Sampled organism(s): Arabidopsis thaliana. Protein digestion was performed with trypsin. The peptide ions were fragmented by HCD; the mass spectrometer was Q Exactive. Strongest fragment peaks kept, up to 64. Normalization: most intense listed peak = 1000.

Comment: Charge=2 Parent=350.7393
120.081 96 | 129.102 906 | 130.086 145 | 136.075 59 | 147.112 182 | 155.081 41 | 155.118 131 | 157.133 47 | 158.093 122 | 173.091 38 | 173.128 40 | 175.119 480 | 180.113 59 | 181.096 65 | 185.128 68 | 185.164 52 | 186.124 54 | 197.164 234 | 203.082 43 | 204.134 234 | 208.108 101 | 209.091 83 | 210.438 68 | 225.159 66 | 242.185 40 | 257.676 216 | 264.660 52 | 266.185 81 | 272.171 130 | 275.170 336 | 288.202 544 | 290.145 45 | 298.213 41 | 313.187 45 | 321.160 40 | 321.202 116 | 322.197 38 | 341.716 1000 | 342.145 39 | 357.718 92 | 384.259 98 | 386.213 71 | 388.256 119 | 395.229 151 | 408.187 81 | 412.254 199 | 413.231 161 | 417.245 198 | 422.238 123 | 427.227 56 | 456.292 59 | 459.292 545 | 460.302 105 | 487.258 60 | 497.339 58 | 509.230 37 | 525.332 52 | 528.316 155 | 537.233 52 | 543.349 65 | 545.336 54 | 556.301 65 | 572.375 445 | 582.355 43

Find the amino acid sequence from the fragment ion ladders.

In neutral form, the 2+ precursor at m/z 350.7393 has a mass of 699.464 Da.

y series, read from the C-terminus, beginning at water plus a proton (19.018):
y1 147.112: +128.094 = K
y2 204.134: +57.022 = G
y3 275.170: +71.036 = A
y4 388.256: +113.086 = L/I
y5 459.292: +71.036 = A
y6 572.375: +113.083 = L/I
Subtracting the last y ion from MH+: 128.10 = K

The b series is read from the N-terminus and starts from a proton (1.007):
b2 242.185: +241.178 = tentatively K + L/I, order unknown
b? 497.339: +255.154 = tentatively R + V, order unknown
What remains between the final b ion and the whole peptide (MH+, less water)? 185.12 = tentatively G + K, order unknown

The match is the peptide KIAIAGK. Its calculated mass is 699.464 Da. These steps cannot tell L from I.

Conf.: 0.99
Peak assignments: 129.102 is y1-H2O, 130.086 is y1-NH3, 147.112 is y1, 186.124 is y2-H2O, 204.134 is y2, 225.159 is b2-NH3, 242.185 is b2, 275.170 is y3, 298.213 is internal-IAI, 313.187 is internal-AIAG, 388.256 is y4, 459.292 is y5, 497.339 is b5, 572.375 is y6